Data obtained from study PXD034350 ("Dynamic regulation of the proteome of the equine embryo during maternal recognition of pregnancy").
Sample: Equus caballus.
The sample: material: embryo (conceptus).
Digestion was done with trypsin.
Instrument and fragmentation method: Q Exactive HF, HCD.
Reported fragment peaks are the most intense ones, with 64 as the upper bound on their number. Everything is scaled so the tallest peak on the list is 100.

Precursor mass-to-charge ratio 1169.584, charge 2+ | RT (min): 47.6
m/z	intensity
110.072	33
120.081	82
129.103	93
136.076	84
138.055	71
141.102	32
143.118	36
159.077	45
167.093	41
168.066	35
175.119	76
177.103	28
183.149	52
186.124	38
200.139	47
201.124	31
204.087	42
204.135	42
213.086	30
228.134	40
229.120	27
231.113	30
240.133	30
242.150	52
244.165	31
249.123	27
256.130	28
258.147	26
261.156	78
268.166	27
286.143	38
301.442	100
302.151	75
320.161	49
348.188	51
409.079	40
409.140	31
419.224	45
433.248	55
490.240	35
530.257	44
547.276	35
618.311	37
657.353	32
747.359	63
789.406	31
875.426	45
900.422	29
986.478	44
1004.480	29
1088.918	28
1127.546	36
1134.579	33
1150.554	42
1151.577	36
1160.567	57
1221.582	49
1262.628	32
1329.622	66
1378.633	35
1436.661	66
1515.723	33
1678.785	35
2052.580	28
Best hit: unassigned